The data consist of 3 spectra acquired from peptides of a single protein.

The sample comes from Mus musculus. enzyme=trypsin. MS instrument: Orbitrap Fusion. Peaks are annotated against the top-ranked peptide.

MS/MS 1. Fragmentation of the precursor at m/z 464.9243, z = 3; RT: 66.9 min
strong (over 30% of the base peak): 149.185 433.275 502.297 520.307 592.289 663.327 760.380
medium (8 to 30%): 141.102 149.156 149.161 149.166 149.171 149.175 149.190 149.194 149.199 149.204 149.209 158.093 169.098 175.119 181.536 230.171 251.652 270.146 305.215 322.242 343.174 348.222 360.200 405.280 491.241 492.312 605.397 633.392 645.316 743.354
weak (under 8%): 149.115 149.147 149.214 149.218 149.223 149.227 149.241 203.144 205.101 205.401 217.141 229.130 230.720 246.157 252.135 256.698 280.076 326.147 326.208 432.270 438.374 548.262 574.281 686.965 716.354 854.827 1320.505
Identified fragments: y1 +R (175.119) | y2 +A (246.157) | y3 +N (360.200) | y4 +M (491.241) | y5 +T (592.289) | y6 +A (663.327) | y7 +P (760.380) | b1 +(tmtpro)-Q (433.275) | b2 +S (520.307) | b3 +I (633.392) | y1-NH3 (158.093) | y2-NH3 (229.130) | y3-NH3 (343.174) | y5-H2O (574.281) | y6-H2O (645.316) | y7-NH3 (743.354) | b2-H2O (502.297) | a1 (405.280) | a2 (492.312) | a3 (605.397) | PA-CO internal (141.102) | PA internal (169.098) | PAT-H2O internal (252.135) | PAT internal (270.146) | cleaved tag (305.215)
Plausible peptides: {"(tmtpro)-QSIPATMNAR": "99%"}

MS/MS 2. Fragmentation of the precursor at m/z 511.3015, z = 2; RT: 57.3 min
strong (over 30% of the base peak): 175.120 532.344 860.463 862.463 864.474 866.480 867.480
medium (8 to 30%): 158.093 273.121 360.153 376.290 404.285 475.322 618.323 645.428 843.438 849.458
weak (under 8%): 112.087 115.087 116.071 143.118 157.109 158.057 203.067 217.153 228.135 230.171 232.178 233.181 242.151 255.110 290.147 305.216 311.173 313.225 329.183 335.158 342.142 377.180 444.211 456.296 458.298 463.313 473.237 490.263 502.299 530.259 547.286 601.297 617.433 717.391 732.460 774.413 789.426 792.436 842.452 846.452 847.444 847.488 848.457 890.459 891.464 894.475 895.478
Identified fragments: y1 +R (175.120) | y2 +D (290.147) | y3 +S (377.180) | y4 +I (490.263) | y5 +G (547.286) | y6 +A (618.323) | b1 +(tmtpro)-V (404.285) | b2 +A (475.322) | b3 +G (532.344) | b4 +I (645.428) | b5 +S (732.460) | b6 +D (847.488) | y1-H2O (157.109) | y1-NH3 (158.093) | y2-NH3 (273.121) | y3-NH3 (360.153) | y4-NH3 (473.237) | y5-NH3 (530.259) | y6-NH3 (601.297) | a1 (376.290) | a4 (617.433) | prec-H2O++ (502.299) | SD internal (203.067) | AGI internal (242.151) | AGIS internal (329.183) | imm. R-NH3 (112.087) | cleaved tag (305.216)
Plausible peptides: {"(tmtpro)-VAGISDR": "99%"}

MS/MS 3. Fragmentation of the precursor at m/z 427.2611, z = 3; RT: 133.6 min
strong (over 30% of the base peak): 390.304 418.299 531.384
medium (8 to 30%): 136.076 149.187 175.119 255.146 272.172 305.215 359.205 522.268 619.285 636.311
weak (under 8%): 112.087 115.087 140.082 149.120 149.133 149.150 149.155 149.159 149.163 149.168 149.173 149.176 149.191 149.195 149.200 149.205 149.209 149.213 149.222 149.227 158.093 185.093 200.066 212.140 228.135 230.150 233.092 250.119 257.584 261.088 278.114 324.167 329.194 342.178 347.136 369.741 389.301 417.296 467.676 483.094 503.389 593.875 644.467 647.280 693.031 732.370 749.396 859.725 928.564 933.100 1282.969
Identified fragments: y1 +R (175.119) | y2 +P (272.172) | y3 +S (359.205) | y4 +Y (522.268) | y5 +N (636.311) | y6 +L (749.396) | b1 +(tmtpro)-L (418.299) | b2 +I (531.384) | b3 +L (644.467) | y1-NH3 (158.093) | y2-NH3 (255.146) | y3-NH3 (342.178) | y5-NH3 (619.285) | y6-NH3 (732.370) | a1 (390.304) | a2 (503.389) | SP internal (185.093) | LN internal (228.135) | NY-CO internal (250.119) | NY internal (278.114) | imm. R-NH3 (112.087) | imm. Y (136.076) | cleaved tag (305.215)
Plausible peptides: {"(tmtpro)-LILNYSPR": "99%"}

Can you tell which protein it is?
Tenascin-R (Tnr, Q8BYI9).

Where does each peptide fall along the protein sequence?
VAGISDR (334-340), QSIPATMNAR (674-683), LILNYSPR (804-811).

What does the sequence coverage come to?
The coverage comes to 25 of 1358 residues, or 2%.